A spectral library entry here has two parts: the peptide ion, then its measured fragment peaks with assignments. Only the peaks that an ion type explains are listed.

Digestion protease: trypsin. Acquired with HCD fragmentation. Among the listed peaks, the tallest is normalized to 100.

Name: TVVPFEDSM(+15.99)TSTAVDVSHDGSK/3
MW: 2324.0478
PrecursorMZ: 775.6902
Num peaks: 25
147.112 3 y1
173.129 82 a2
201.123 100 b2
217.133 21 PF-CO internal
225.098 4 SH internal
245.128 10 PF internal
291.167 6 y3
300.193 9 b3
374.168 7 PFE internal
406.194 7 y4
489.200 10 PFED internal
543.254 10 y5
630.285 36 y6
673.363 9 b6
729.350 9 y7
788.390 8 b7
826.857 8 y16(2+)
844.378 48 y8
943.442 31 y9
1004.935 9 y19-NH3(2+)
1013.441 28 y19(2+)
1115.538 16 y11
1202.562 7 y12
1303.608 9 y13
1537.654 8 y15
Certainty: very strong, 99%

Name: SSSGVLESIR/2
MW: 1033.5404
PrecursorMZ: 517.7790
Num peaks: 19
147.076 20 a2
157.060 9 b2-H2O
158.092 5 y1-NH3
175.072 17 b2
175.119 15 y1
201.123 4 SI internal
226.119 9 SGV-H2O internal
244.092 13 b3-H2O
244.129 8 SGV internal
301.114 14 b4-H2O
319.126 4 b4
358.209 3 y3-NH3
375.232 24 y3
421.740 4 y8-H2O(2+)
504.277 38 y4
617.361 100 y5
716.424 16 y6
773.453 37 y7
860.484 46 y8
Certainty: very strong, 99%

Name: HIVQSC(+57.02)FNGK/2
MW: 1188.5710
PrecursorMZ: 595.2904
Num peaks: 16
147.112 19 y1
204.133 24 y2
223.155 100 a2
228.134 8 VQ internal
248.070 6 SC(+57.02) internal
251.150 61 b2
318.177 19 y3
319.140 8 FNG internal
332.208 27 b3-H2O
465.244 5 y4
625.275 9 y5
712.307 25 y6
840.367 8 y7
872.416 7 b7
939.439 67 y8
1052.526 8 y9
Certainty: very strong, 99%

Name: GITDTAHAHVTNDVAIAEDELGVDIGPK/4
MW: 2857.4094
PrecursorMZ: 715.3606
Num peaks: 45
143.118 8 a2
147.112 5 y1
157.133 3 AI-CO internal
171.112 6 b2
173.091 3 TA internal
185.128 6 AI internal
201.087 11 AE internal
201.123 3 VT internal
226.155 3 y2-H2O
227.066 5 ED-H2O internal
244.165 14 y2
245.077 16 ED internal
272.125 5 GVD internal
298.102 2 AED-H2O internal
301.187 29 y3
316.113 11 AED internal
385.207 4 AIAE internal
414.272 24 y4
529.297 18 y5
628.364 9 y6
658.309 3 b13-H2O(2+)
658.807 6 b13-NH3(2+)
667.308 66 b13(2+)
685.388 100 y7
696.329 5 b7
707.840 6 b14-H2O(2+)
708.342 6 b14-NH3(2+)
743.363 7 b15-H2O(2+)
744.355 8 b22(3+)
752.363 78 b15(2+)
798.473 30 y8
808.906 20 b16(2+)
844.427 7 b17(2+)
904.430 6 b9
927.510 7 y9
966.463 6 b19(2+)
966.966 8 b19(2+) M+1
1003.497 9 b10
1022.480 23 b20-NH3(2+)
1042.542 13 y10
1171.589 5 y11
1242.625 2 y12
1333.610 5 b13
1432.688 5 b14
1503.722 6 b15
Certainty: very strong, 99%

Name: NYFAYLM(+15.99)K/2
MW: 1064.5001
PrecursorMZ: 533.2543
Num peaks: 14
147.113 41 y1
230.149 13 y2-CH4SO
250.118 100 a2
278.115 10 b2
294.148 33 y2
343.234 6 y3-CH4SO
382.178 13 YFA internal
407.175 6 b3-H2O
407.233 8 y3
506.300 9 y4-CH4SO
577.337 28 y5-CH4SO
641.329 23 y5
724.402 56 y6-CH4SO
788.402 30 y6
Certainty: strong, 90%